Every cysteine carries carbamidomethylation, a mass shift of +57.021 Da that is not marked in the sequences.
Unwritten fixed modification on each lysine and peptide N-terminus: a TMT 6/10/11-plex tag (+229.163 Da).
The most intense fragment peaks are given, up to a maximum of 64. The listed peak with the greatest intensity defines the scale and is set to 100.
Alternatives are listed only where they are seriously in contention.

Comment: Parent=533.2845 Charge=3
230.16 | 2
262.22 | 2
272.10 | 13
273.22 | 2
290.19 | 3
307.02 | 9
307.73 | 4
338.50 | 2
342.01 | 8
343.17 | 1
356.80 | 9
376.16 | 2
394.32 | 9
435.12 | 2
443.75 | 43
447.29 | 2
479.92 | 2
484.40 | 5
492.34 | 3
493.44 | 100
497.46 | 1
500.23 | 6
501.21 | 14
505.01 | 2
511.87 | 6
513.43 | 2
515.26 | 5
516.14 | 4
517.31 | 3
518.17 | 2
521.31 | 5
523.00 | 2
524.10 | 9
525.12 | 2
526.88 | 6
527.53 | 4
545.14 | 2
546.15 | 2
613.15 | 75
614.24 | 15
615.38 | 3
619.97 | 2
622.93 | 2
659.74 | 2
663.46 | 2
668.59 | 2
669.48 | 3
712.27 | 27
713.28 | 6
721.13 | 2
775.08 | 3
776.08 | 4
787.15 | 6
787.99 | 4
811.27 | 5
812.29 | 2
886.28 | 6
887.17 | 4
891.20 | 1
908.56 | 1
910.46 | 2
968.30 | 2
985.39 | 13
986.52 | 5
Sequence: SVENQVVPEDPR
Certainty: 0.99
Molecular formula: C65[13C]4H113N18[15N]O24; Monoisotopic mass: 1596.8310 Da; Cleavages seen: 4 of 11; Order taken from the database: S1-Q5, P8-D10, P11-R12
Identified fragments: y(2) at 272.10, y(5) at 613.15, y(5)++ at 307.02, y(6) at 712.27, y(6)++ at 356.80, y(7) at 811.27, b(5) at 787.15, b(5)++ at 394.32, b(6) at 886.28, b(6)++ at 443.75, b(7) at 985.39, b(7)++ at 493.44, y(5) iso1 at 614.24, y(6) iso1 at 713.28, b(5) iso1 at 787.99, y(7) iso1 at 812.29, b(6) iso1 at 887.17, b(7) iso1 at 986.52

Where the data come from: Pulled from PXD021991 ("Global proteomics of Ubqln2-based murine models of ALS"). Organisms in this study: Homo sapiens and Mus musculus. Sample details: material: hippocampus; tmt channels: Ubqln2 knockout and wild type littermates mixed; method: TMT10-plex SPS-MS3, Orbitrap Fusion; fraction: 5. Cleaved with trypsin. Dissociation method: CID. Fragment masses are of low resolution, good to about 0.5 m/z.